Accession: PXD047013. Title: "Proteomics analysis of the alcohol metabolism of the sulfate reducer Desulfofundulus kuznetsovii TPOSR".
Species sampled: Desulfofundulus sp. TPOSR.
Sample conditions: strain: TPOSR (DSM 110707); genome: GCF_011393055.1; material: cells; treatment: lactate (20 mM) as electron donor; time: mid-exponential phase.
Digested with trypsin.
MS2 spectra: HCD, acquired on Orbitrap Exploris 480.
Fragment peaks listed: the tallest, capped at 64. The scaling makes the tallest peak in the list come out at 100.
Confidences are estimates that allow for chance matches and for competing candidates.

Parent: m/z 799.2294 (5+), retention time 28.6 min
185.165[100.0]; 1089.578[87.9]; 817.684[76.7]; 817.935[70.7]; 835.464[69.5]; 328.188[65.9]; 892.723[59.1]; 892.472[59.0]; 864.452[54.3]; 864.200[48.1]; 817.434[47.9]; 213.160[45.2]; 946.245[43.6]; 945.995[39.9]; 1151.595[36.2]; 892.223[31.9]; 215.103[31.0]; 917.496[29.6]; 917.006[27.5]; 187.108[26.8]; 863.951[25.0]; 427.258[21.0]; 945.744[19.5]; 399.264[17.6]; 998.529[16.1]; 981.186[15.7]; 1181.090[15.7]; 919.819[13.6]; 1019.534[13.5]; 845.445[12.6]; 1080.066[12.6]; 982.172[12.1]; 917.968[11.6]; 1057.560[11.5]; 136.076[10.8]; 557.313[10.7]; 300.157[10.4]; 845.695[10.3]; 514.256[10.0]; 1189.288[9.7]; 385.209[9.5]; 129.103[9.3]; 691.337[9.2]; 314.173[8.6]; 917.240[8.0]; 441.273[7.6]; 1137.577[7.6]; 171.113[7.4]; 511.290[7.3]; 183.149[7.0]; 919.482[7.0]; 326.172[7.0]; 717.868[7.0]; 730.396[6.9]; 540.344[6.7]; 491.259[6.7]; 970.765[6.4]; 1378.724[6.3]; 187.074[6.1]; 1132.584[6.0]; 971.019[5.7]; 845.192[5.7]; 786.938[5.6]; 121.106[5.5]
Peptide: no peptide assigned
Measured neutral mass: 3991.111 Da